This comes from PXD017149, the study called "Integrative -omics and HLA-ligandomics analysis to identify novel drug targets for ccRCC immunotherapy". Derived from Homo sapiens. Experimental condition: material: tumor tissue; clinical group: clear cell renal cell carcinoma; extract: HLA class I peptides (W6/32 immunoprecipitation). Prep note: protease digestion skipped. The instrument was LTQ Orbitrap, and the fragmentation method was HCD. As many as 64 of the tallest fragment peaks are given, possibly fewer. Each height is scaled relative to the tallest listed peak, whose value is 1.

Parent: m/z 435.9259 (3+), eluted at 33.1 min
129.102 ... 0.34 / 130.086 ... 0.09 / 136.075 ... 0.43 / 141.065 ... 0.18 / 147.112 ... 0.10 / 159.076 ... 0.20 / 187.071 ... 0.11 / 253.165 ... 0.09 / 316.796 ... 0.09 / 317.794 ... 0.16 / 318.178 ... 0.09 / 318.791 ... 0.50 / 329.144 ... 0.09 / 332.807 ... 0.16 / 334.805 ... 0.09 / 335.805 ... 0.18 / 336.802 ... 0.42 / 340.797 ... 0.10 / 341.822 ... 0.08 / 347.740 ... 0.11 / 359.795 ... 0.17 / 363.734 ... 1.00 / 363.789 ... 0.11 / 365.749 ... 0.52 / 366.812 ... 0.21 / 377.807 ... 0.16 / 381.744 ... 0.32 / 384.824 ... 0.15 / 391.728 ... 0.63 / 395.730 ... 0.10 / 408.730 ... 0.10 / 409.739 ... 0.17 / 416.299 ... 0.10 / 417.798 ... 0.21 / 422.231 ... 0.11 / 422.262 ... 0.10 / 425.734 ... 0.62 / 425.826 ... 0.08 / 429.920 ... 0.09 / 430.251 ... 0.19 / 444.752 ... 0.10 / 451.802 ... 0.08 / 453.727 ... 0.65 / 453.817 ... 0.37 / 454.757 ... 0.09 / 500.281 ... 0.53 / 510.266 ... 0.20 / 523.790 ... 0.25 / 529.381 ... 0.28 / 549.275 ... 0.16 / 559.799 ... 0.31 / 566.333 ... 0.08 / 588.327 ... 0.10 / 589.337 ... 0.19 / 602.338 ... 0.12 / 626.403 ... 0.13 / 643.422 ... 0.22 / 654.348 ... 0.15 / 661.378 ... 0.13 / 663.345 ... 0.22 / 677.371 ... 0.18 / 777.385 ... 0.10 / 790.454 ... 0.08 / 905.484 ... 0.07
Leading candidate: IRTEYNLRLK
Posterior probability: 99%
Modified residues: none
Error: -0.5 ppm
Share of listed intensity explained: 24%
Bond coverage: 6 of 9
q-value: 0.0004
From protein: Plectin (PLEC, Q15149)
Residues: 621-630
Organism: Homo sapiens
Observed mass: 1304.756 Da
Labelled peaks: 129.102 y1-H2O, 130.086 y1-NH3, 136.075 immonium Y, 147.112 y1, 253.165 b2-NH3, 416.299 y3, 429.920 p-H2O+++, 430.251 p-NH3+++, 500.281 b4, 523.790 b8++, 529.381 y4, 588.327 y9-NH3++, 626.403 y5-NH3, 643.422 y5, 663.345 b5, 777.385 b6